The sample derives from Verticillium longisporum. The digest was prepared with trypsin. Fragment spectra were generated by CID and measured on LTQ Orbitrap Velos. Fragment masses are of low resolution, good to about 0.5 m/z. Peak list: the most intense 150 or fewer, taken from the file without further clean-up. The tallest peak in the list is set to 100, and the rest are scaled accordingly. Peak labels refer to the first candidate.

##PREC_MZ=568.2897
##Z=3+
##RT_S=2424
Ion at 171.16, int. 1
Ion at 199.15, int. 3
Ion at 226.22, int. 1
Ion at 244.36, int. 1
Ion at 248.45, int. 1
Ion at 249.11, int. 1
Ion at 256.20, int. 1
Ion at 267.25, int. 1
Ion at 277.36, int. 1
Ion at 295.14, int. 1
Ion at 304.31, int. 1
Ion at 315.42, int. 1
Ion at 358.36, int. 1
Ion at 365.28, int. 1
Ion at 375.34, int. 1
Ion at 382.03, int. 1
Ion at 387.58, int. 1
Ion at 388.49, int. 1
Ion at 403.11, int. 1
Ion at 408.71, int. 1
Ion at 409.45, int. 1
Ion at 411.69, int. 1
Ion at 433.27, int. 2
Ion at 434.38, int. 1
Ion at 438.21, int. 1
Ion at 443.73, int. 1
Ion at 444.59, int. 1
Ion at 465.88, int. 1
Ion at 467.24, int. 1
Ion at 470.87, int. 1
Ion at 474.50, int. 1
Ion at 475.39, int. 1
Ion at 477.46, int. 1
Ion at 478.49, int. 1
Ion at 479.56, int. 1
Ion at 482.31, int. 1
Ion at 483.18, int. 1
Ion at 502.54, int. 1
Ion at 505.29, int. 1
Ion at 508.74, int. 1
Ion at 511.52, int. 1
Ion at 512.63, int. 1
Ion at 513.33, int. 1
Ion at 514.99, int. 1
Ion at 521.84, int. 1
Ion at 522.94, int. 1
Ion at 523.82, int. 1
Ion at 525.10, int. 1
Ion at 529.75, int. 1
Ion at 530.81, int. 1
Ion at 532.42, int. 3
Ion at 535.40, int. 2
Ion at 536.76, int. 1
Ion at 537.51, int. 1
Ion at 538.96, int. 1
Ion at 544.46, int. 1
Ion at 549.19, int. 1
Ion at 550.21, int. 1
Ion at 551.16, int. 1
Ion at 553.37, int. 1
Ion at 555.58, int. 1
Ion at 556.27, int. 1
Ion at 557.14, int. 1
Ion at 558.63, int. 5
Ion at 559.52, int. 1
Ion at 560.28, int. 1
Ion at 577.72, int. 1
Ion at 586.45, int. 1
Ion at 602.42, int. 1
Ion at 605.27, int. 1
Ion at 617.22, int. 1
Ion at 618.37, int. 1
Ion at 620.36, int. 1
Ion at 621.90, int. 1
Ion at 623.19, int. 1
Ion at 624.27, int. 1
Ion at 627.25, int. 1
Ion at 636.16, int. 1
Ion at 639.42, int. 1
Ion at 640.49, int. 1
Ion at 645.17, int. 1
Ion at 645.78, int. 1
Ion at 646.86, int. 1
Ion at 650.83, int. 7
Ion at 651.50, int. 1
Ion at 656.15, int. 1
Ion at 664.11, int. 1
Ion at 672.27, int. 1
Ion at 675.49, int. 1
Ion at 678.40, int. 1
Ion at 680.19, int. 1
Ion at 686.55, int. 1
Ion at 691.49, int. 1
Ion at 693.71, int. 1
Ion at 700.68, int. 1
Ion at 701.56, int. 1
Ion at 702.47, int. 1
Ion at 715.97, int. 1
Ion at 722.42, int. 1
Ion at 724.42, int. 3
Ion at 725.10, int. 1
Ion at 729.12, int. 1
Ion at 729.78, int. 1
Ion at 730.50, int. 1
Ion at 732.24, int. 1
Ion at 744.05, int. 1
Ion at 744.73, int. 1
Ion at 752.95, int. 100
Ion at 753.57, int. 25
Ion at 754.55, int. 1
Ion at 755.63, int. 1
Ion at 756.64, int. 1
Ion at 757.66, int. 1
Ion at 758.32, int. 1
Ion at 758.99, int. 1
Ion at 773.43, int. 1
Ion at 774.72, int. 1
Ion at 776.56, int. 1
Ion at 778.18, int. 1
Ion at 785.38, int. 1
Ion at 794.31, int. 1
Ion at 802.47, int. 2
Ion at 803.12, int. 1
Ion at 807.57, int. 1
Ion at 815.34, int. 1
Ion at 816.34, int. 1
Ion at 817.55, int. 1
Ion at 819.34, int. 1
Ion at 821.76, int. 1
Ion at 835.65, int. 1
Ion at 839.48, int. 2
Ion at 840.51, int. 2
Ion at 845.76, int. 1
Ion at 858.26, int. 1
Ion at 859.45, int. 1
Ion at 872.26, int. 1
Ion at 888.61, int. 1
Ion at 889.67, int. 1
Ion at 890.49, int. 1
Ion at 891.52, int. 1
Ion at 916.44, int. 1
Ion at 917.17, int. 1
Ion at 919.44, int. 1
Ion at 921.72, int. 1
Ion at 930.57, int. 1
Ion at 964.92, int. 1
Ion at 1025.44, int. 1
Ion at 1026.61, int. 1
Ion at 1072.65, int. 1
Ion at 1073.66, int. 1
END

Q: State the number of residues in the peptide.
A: A total of 14 residues.

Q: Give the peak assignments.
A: 650.83 -> y10^2, 724.42 -> y11^2, 752.95 -> y12^2, 802.47 -> y13^2, 199.15 -> b2

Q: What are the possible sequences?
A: VVGFFQHDQLVEER - 99%

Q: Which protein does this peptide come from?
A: Peptide hydrolase (BN1723_016985, A0A0G4NRQ0), residues 1442 to 1455 (not unique: other genes encoding it, 3).

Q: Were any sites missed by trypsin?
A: There are none.

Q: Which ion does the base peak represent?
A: The annotation at m/z 752.95 is y12^2, which stands for the last 12 residues (GFFQHDQLVEER), charge 2+.

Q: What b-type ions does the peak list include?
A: b2.